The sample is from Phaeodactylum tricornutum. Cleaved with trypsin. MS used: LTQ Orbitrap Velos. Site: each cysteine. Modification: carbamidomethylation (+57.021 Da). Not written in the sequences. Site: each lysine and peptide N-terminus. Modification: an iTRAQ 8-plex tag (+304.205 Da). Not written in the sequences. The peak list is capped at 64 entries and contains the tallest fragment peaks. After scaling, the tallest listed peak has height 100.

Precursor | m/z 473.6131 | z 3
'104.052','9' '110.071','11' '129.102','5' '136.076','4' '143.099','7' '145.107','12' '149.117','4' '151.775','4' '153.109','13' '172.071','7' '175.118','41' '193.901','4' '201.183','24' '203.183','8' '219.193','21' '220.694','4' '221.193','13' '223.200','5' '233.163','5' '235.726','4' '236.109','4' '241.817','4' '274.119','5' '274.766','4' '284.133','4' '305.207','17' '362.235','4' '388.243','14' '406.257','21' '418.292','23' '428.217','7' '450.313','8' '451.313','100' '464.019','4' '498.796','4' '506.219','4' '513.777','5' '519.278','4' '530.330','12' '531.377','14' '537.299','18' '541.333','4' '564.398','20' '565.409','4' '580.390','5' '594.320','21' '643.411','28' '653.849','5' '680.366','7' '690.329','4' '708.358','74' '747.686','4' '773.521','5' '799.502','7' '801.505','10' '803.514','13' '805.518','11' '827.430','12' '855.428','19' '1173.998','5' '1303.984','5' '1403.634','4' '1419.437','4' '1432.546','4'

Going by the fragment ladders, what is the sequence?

The neutral mass calculated from the precursor m/z 473.6131 and charge 3+ is 1417.817 Da.

b fragments, read from the N-terminus, starting with one proton (1.007):
b1 406.257: +405.250 = T with the terminal +304.21
b2 537.299: +131.042 = M
b3 594.320: +57.021 = G
b4 708.358: +114.038 = N
b5 855.428: +147.070 = F
Going from the last b ion to the whole peptide (MH+ minus water): 545.39 = a gap, perhaps K(+304.21) + L/I

From these steps alone: TMGNF<gap 545.39>.

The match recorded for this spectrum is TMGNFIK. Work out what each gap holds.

545.39: IK(+304.21), 545.384 by calculation
Peptide mass: 1417.821 Da (calculated).

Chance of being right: 0.99
Annotated peaks:
y1	451.31
y2	564.40
b1	406.26
b2	537.30
b3	594.32
b4	708.36
b5	855.43
b2-H2O	519.28
a4	680.37
a5	827.43
Imm-M	104.05